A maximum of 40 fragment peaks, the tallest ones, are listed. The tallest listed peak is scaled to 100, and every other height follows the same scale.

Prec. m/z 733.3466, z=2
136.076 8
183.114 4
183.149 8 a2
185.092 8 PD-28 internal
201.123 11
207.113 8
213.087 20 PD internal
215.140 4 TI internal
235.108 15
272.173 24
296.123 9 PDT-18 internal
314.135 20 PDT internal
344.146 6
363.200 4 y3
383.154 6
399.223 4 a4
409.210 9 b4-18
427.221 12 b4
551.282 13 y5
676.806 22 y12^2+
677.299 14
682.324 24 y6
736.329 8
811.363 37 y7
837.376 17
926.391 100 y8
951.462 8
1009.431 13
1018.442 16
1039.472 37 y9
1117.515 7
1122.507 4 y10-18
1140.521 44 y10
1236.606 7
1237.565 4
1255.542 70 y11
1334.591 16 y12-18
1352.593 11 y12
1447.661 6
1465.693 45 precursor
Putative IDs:
1. LPDTIDEMSTSTR, 99%
Modifications: none | Precursor mass error: +1.4 ppm | Share of listed intensity explained: 74% | From protein: LOW QUALITY PROTEIN: laminin subunit alpha (LOC113499980, A0A7E5W722) | Protein positions: 2576-2588 | Species: Trichoplusia ni | Order not shown by the fragments: S9-T10, S11-R13

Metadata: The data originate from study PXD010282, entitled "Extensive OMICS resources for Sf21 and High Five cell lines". Organisms in this study: Spodoptera frugiperda and Trichoplusia ni. Proteins were cut into peptides with trypsin. Processing: isotope clusters collapsed and converted to charge 1; other peaks left as measured.